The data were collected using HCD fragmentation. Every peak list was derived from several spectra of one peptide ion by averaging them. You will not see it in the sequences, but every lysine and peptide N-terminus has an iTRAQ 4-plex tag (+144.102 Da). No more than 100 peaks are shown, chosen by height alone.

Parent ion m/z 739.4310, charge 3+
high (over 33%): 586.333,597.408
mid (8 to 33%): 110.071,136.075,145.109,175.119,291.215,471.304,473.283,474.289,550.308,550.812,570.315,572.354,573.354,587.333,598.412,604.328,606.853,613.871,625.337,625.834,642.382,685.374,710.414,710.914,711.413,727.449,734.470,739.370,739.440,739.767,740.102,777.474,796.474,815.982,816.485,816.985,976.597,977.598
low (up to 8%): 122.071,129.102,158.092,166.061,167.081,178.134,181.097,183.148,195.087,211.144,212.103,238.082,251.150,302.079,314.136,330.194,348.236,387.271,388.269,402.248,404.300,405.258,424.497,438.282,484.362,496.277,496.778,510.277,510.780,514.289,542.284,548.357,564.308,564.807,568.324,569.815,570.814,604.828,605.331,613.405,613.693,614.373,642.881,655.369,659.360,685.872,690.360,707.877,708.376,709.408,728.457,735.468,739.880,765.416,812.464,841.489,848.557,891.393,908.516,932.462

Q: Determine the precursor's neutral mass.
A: Take the m/z, subtract 1.00728, multiply what remains by 3, and you get 2215.271 Da.

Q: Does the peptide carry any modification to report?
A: No.

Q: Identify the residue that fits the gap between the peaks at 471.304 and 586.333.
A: The difference is 115.029, which corresponds to aspartate (D), residue mass 115.027.

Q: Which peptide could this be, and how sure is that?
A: VINDPIHGHIELHPLLVR
Estimated confidence: 0.99

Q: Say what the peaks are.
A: 175.12 y1 +R, 387.27 y3 +LV, 597.41 y5 +PL, 734.47 y6 +H, 976.60 y8 +EL, 613.87 y10²⁺ +HI, 642.38 y11²⁺ +G, 815.98 y14²⁺ +PIH, 471.30 b3 +VIN, 586.33 b4 +D, 796.47 b6 +PI, 564.31 b9²⁺ +HGH, 685.37 b11²⁺ +IE, 158.09 y1-NH3, 568.32 b4-H2O, 739.44 precursor³⁺, 183.15 int PI-CO, 195.09 int HG, 211.14 int PI, 251.15 int IH, 542.28 int PIHGH, 655.37 int PIHGHI, 110.07 H immonium, 145.11 whole tag, 564.81 b9²⁺ 13C, 587.33 b4 13C, 598.41 y5 13C, 614.37 y10²⁺ 13C, 642.88 y11²⁺ 13C, 685.87 b11²⁺ 13C, 735.47 y6 13C, 739.77 precursor³⁺ 13C, 740.10 precursor³⁺ 13C2, 816.49 y14²⁺ 13C, 816.99 y14²⁺ 13C2, 977.60 y8 13C

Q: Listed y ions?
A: y1, y3, y5, y6, y8, y10, y11 and y14.